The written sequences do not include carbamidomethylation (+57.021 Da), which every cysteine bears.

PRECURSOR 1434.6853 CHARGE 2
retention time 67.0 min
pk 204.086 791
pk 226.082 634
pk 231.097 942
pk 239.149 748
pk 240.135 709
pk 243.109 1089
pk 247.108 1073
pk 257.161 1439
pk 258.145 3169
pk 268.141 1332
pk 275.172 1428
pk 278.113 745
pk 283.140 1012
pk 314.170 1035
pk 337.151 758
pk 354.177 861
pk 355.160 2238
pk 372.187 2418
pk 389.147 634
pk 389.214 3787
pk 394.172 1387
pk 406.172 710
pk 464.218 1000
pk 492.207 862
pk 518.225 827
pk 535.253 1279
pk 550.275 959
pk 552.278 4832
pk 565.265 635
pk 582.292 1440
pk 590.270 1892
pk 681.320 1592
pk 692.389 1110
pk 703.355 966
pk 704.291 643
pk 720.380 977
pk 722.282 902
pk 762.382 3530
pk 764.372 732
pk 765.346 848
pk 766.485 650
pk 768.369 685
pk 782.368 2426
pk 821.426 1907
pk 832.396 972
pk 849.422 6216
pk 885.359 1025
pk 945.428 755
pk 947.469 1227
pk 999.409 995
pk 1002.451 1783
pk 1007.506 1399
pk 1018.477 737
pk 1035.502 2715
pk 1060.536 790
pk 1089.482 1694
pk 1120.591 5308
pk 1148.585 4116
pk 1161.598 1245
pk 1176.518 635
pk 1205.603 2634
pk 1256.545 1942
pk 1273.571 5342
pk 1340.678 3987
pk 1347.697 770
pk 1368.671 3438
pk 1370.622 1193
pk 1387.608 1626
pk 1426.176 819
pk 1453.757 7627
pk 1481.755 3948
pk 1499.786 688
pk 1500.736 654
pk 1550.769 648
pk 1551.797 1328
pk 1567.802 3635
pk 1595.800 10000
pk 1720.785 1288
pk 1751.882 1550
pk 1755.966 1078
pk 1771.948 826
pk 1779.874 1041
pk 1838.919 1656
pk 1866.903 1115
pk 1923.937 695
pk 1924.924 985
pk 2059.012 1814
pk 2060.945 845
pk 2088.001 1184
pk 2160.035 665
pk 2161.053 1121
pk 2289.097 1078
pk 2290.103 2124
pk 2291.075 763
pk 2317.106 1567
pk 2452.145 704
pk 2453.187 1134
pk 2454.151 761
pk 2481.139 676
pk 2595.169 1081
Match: Q(-17.03)RPGQGLEWIGWIFPGSGSTYYTER [speculative]; else QRPGQ(-17.03)GLEWIGWIFPGSGSTYYTER [speculative]
Same sequence; the site is what is uncertain.
Ion assignments for the leading candidate:
  268.141 b2
  550.275 b5
  590.270 b6-NH3
  692.389 a7
  703.355 b7-NH3
  720.380 b7
  821.426 a8
  849.422 b8
  1007.506 a9
  1018.477 b9-NH3
  1035.502 b9
  1120.591 a10
  1148.585 b10
  1205.603 b11
  1426.176 prec-NH3++
  1720.785 y15

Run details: The peptides result from digestion with trypsin. Note that the data were acquired on Q Exactive with HCD fragmentation.